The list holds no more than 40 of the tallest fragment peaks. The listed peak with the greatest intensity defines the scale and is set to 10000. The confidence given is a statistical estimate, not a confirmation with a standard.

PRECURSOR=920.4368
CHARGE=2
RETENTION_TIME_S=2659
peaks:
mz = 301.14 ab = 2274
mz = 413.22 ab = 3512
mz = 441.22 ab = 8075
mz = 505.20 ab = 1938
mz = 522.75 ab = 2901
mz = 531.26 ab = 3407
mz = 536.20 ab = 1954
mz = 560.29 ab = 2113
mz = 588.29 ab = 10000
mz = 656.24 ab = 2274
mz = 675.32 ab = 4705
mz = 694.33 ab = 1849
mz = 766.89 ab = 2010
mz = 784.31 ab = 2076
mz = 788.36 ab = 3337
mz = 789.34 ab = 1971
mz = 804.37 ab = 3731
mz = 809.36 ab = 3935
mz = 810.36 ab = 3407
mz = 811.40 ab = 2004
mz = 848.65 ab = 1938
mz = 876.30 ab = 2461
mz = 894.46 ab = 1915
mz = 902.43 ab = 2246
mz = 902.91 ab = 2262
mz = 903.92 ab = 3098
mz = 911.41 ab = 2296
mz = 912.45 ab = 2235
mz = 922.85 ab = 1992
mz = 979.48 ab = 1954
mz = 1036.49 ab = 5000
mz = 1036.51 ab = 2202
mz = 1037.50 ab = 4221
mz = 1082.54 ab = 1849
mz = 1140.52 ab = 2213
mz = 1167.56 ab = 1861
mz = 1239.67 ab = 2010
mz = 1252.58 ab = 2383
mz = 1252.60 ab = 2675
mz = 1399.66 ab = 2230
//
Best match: AGAQIFSEGGLDYLGDAR
Match probability: 99%
Modifications: none
Molecular formula: C80H122N22O28
Calculated mass: 1838.8799 Da
Precursor error: -11.3 ppm
Intensity explained: 48%
Backbone bonds with an ion: 8 of 17
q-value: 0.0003
Neutral mass: 1838.859 Da
Order not fixed by the main ion series: A1-I5, G10-L11, L14-R18
Ions assigned: b6 at 588.29; b5 at 441.22; y10 at 1036.49; b7 at 675.32; y7 at 809.36; b8 at 804.37; a5 at 413.22; y5 at 531.26; y12 at 1252.60; prec-H2O^2 at 911.41; y13 at 1399.66; a6 at 560.29; y9 at 979.48; y6 at 694.33

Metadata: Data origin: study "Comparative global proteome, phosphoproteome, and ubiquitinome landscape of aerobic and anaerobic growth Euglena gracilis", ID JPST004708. Sample species: Euglena gracilis. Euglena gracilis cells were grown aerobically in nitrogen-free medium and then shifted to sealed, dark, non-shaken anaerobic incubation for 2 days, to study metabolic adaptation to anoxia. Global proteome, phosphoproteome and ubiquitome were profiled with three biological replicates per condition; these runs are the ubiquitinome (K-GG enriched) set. The sample: strain: NIES-48; material: cells; treatment: anaerobic (sealed, dark, no shaking, 2 days); medium: nitrogen-free modified Cramer-Myers medium pH 3.5; extract: K-epsilon-GG ubiquitin remnant peptide enrichment; method: timsTOF HT, 60 min gradient, DDA. Protein digestion was performed with trypsin. The fragment scans are low resolution (about ±0.5 m/z).